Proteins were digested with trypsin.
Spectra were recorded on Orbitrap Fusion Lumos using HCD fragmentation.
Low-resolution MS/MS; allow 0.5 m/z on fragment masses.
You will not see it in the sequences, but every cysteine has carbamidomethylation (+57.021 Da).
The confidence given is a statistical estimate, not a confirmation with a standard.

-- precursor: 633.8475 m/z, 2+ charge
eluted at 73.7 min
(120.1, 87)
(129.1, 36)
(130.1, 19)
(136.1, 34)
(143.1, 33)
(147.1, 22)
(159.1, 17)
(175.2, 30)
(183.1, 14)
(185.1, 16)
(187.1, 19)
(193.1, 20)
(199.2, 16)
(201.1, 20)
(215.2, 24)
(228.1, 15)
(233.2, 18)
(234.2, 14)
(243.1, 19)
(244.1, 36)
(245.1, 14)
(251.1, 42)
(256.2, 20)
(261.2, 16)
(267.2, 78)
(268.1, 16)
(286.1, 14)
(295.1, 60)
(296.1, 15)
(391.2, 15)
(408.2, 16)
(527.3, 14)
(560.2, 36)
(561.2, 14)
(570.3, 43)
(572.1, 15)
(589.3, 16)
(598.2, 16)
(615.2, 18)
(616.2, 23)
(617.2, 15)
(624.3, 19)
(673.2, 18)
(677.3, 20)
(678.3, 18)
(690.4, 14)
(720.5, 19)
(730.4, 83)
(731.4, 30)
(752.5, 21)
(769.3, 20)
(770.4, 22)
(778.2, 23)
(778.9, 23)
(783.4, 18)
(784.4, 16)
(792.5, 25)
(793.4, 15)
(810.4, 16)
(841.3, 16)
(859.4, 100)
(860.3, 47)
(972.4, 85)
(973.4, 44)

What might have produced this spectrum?
FFIEGLSQGLR
Match confidence: 99%

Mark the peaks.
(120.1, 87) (?)
(129.1, 36) (?)
(130.1, 19) (?)
(136.1, 34) (?)
(143.1, 33) (?)
(147.1, 22) (?)
(159.1, 17) (?)
(175.2, 30) (y1)
(183.1, 14) (?)
(185.1, 16) (?)
(187.1, 19) (?)
(193.1, 20) (?)
(199.2, 16) (?)
(201.1, 20) (?)
(215.2, 24) (?)
(228.1, 15) (?)
(233.2, 18) (?)
(234.2, 14) (?)
(243.1, 19) (?)
(244.1, 36) (?)
(245.1, 14) (?)
(251.1, 42) (?)
(256.2, 20) (?)
(261.2, 16) (?)
(267.2, 78) (a2)
(268.1, 16) (?)
(286.1, 14) (?)
(295.1, 60) (b2)
(296.1, 15) (?)
(391.2, 15) (?)
(408.2, 16) (b3)
(527.3, 14) (?)
(560.2, 36) (y5)
(561.2, 14) (y5 M+1)
(570.3, 43) (?)
(572.1, 15) (?)
(589.3, 16) (?)
(598.2, 16) (?)
(615.2, 18) (?)
(616.2, 23) (?)
(617.2, 15) (?)
(624.3, 19) (?)
(673.2, 18) (y6)
(677.3, 20) (?)
(678.3, 18) (?)
(690.4, 14) (?)
(720.5, 19) (?)
(730.4, 83) (y7)
(731.4, 30) (y7 M+1)
(752.5, 21) (?)
(769.3, 20) (?)
(770.4, 22) (?)
(778.2, 23) (?)
(778.9, 23) (?)
(783.4, 18) (?)
(784.4, 16) (?)
(792.5, 25) (?)
(793.4, 15) (?)
(810.4, 16) (?)
(841.3, 16) (?)
(859.4, 100) (y8)
(860.3, 47) (y8 M+1)
(972.4, 85) (y9)
(973.4, 44) (y9 M+1)

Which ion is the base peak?
The peak at m/z 859.4 belongs to y8, i.e. the last 8 residues (EGLSQGLR), charge 1+.

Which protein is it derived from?
Fatty acid synthase (A0A913YPP0), residues 1205 to 1215.